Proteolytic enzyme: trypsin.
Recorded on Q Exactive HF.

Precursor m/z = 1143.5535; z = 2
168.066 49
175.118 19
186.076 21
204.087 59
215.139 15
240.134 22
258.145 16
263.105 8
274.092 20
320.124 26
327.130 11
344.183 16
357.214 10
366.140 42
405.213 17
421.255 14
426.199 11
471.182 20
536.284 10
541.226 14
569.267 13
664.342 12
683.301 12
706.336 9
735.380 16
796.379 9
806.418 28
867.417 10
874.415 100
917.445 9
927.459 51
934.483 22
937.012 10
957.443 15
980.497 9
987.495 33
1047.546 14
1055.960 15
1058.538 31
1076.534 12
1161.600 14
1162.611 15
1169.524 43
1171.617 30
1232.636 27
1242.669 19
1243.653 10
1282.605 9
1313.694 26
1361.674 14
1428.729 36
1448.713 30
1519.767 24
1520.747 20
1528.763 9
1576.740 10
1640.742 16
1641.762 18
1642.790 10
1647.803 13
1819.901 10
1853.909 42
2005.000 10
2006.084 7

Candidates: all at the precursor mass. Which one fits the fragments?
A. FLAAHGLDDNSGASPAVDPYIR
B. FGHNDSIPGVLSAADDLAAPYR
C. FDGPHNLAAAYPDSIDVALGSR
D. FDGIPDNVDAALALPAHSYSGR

Answer: D
Matched b and y ions stand at 3 for A, 1 for B, 3 for C and 14 for D.

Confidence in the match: very likely
Peak identities:
* 175.118 = y1
* 569.267 = y5
* 706.336 = y6
* 874.415 = y8
* 987.495 = y9
* 1058.538 = y10
* 1171.617 = y11
* 1242.669 = y12
* 1313.694 = y13
* 1428.729 = y14
* 1853.909 = y18
* 927.459 = y18(2+)
* 263.105 = b2
* 320.124 = b3
* 1282.605 = b13-17
* 327.130 = PDN internal
* 426.199 = PDNV internal
* 541.226 = PDNVD internal